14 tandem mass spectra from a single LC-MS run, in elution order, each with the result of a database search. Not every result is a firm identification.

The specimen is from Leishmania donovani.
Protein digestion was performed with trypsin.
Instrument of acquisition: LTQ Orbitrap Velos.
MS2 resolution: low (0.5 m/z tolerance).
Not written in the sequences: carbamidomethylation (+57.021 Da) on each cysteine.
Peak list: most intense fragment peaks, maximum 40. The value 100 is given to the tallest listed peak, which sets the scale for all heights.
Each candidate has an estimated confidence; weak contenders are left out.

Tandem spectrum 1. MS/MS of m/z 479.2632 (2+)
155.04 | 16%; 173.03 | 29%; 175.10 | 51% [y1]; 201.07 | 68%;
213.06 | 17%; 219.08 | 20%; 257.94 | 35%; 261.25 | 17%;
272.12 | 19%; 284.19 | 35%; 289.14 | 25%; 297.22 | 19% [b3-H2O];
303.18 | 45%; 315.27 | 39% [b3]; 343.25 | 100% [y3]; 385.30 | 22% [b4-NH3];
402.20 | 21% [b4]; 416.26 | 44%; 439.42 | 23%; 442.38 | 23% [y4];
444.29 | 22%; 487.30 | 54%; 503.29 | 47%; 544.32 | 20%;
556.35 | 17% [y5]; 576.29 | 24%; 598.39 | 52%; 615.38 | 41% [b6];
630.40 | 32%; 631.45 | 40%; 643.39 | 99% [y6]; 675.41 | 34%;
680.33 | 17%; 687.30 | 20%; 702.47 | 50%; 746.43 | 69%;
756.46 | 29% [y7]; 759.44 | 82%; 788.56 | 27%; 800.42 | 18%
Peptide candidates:
- NSLSNVPAR - 98%

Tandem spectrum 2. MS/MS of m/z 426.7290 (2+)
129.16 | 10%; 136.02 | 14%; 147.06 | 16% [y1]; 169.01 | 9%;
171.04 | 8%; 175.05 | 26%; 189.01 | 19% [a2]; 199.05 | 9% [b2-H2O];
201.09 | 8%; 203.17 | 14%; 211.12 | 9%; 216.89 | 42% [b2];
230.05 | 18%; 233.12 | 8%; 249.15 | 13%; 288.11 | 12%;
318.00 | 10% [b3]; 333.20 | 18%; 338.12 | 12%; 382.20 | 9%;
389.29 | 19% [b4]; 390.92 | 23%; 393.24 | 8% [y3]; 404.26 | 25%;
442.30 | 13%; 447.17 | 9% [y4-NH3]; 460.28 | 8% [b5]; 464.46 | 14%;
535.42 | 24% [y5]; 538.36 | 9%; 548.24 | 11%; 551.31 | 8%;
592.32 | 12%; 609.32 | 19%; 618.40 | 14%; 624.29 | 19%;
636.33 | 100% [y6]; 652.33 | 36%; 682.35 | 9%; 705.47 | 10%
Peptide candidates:
- SETAAVFK - 85%

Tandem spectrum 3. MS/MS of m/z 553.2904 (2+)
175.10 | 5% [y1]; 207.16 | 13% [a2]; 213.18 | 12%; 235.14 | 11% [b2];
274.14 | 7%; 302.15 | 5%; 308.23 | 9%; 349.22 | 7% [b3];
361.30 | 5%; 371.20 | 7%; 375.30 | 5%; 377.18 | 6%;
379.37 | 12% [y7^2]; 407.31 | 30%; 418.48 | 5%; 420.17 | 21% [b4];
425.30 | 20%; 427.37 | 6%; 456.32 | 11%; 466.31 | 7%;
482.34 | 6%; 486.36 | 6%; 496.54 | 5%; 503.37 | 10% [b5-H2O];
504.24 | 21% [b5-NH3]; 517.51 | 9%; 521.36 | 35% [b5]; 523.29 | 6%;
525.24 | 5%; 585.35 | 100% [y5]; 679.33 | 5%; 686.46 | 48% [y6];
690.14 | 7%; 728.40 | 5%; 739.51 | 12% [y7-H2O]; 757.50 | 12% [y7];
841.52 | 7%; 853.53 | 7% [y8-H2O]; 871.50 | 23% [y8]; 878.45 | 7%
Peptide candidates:
- AYNATPELAR - 99%

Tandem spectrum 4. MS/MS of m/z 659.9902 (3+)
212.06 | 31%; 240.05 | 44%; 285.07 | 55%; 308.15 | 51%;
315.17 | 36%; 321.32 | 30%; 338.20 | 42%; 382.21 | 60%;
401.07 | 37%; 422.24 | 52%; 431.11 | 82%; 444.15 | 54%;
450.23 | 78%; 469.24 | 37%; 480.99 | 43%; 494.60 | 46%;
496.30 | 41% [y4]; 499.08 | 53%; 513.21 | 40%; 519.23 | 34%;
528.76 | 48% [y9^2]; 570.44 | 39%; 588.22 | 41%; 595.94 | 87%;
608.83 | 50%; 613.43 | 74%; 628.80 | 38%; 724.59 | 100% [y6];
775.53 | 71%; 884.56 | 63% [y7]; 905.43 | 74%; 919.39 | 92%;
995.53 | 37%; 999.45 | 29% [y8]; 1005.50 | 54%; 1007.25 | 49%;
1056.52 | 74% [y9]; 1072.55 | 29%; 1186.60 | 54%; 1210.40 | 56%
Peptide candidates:
- QQTQHAVEGDCDIHVLK - 90%

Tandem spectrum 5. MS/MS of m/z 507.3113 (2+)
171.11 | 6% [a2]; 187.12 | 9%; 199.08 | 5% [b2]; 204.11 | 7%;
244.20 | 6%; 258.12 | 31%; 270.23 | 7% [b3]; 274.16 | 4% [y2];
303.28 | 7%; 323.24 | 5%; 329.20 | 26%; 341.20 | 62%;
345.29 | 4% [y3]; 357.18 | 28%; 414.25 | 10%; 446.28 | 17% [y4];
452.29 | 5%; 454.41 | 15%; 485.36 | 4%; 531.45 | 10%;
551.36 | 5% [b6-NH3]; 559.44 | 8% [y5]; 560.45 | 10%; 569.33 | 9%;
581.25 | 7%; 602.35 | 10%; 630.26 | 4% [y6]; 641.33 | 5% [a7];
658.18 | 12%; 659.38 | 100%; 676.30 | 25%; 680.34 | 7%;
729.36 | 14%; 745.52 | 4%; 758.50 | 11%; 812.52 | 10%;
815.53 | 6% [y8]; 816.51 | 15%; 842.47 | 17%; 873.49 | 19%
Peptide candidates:
- VVANAITAVR - 90%

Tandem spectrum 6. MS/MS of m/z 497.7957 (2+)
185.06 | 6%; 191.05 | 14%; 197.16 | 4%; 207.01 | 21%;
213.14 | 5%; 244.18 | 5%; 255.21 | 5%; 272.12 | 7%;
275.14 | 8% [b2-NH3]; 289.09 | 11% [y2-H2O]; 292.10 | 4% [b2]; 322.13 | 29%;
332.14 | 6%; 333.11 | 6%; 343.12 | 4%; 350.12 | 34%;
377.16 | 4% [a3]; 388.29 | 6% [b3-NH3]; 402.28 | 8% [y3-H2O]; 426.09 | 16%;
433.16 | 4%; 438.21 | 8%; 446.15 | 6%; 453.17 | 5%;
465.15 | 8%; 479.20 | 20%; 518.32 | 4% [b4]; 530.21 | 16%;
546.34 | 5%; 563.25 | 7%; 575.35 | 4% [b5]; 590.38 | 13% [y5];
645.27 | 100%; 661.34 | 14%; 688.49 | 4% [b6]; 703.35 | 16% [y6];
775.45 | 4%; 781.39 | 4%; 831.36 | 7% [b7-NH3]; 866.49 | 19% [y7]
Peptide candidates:
- KYLLGLCK - 90%

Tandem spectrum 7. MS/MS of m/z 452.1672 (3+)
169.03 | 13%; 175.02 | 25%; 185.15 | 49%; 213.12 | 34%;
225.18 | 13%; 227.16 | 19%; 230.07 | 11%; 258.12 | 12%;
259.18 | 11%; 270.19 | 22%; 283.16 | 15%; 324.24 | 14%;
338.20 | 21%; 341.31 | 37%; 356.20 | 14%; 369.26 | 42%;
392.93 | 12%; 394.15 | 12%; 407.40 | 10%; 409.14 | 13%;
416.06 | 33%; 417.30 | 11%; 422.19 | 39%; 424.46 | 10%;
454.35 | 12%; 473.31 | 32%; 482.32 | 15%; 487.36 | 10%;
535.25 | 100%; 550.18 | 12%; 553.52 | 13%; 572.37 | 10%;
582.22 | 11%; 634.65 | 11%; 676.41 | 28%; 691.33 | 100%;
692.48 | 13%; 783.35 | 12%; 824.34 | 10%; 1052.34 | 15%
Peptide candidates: no confident match

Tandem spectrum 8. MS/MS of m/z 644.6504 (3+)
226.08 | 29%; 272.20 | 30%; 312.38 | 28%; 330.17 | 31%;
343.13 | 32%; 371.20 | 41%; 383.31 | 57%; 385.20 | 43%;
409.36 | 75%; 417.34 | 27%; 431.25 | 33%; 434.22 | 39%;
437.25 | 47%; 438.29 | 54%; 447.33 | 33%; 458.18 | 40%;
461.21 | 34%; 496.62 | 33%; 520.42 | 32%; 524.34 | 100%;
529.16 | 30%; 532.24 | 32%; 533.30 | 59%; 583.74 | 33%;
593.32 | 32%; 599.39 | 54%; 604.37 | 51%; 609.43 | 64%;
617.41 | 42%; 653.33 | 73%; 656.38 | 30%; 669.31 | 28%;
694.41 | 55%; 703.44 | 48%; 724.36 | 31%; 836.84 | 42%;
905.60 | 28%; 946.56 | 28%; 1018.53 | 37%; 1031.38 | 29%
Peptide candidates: unknown

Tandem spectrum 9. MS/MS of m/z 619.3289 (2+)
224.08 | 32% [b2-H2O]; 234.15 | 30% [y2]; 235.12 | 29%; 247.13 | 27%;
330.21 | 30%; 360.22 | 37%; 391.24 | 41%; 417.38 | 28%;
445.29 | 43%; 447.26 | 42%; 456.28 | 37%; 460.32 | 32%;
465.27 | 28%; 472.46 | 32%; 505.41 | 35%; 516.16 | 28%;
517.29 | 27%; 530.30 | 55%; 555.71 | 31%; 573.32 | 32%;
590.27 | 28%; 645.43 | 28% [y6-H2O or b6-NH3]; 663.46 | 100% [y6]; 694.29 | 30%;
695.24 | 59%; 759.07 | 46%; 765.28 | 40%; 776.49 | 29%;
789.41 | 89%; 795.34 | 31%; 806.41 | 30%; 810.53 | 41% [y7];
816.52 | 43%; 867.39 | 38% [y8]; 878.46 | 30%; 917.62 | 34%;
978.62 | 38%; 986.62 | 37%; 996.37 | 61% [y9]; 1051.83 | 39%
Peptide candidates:
- QLEGFSTLQSK - 98%

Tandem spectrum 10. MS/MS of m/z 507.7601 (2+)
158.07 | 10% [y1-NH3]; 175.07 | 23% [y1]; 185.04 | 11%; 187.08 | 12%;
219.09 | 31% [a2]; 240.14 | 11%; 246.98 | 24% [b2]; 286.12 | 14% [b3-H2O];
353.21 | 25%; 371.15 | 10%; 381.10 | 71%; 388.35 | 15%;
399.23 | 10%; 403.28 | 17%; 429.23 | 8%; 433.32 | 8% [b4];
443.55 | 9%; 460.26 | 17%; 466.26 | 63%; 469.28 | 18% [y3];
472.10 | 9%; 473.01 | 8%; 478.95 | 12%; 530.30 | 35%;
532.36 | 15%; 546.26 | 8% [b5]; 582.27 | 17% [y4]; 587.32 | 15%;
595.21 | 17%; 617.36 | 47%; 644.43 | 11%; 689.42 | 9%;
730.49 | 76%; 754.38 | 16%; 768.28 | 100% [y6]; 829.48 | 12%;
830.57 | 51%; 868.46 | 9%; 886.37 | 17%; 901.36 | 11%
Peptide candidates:
- FVGELYMR - 70%

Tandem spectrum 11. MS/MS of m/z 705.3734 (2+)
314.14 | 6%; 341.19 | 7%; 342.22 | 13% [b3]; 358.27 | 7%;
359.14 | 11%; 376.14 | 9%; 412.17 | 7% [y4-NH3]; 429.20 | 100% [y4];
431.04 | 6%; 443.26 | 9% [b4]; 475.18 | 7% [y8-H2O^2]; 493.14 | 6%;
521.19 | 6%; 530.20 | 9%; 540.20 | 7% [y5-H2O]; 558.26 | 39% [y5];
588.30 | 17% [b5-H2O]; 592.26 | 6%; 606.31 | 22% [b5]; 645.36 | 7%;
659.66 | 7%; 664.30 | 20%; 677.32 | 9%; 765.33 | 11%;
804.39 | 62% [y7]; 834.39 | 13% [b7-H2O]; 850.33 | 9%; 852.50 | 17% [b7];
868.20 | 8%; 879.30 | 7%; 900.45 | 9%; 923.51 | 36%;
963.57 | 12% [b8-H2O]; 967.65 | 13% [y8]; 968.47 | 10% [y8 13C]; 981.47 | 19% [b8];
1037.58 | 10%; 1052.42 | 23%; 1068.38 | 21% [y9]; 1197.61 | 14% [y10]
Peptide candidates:
- VLETYVFEPGQK - 99%

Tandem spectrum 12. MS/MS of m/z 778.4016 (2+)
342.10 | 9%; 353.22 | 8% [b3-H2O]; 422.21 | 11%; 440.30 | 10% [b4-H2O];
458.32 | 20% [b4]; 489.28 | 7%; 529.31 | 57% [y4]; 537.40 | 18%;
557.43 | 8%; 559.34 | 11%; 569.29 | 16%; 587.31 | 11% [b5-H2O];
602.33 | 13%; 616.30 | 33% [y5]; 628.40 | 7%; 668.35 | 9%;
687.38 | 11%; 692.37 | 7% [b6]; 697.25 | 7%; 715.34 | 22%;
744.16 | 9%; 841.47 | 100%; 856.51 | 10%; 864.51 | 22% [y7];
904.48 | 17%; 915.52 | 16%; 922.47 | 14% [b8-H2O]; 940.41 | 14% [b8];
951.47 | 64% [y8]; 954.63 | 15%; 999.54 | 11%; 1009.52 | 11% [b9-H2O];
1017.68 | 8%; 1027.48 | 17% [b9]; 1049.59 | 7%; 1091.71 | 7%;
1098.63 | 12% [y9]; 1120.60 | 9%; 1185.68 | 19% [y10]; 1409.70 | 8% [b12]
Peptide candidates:
- ELQSFSTFSPWVK - 99%

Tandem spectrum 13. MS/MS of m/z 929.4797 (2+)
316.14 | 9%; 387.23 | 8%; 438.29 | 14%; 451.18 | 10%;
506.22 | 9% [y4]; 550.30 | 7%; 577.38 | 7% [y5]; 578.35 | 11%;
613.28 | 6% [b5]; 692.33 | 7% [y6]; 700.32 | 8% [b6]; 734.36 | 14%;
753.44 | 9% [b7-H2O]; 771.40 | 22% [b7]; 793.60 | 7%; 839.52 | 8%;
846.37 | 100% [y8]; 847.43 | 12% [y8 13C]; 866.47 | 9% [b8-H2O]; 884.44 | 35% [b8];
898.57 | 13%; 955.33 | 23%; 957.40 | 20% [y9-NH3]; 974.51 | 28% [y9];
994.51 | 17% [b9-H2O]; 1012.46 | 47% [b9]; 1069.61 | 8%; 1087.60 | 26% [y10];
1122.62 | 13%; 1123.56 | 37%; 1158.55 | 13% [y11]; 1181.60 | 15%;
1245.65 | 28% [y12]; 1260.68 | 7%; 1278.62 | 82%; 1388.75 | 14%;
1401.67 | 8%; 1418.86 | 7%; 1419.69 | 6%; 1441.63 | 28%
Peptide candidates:
- LAEWISALQPGDAVEMK - 99%

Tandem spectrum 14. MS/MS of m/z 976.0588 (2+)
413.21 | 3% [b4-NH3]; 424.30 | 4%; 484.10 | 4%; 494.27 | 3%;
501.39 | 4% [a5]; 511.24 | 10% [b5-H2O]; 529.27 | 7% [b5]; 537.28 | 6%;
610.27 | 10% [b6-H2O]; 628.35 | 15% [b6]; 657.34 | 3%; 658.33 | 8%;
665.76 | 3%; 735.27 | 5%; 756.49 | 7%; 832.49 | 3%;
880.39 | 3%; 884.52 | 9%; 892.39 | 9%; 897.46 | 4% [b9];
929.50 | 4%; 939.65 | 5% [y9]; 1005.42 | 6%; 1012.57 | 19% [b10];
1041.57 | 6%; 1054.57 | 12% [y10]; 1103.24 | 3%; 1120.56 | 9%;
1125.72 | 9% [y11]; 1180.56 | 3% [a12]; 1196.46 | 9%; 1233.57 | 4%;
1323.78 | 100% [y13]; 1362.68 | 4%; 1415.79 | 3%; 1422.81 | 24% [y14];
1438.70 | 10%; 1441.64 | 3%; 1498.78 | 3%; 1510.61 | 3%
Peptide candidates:
- AWTAVVPTADPVALDLIAK - 90%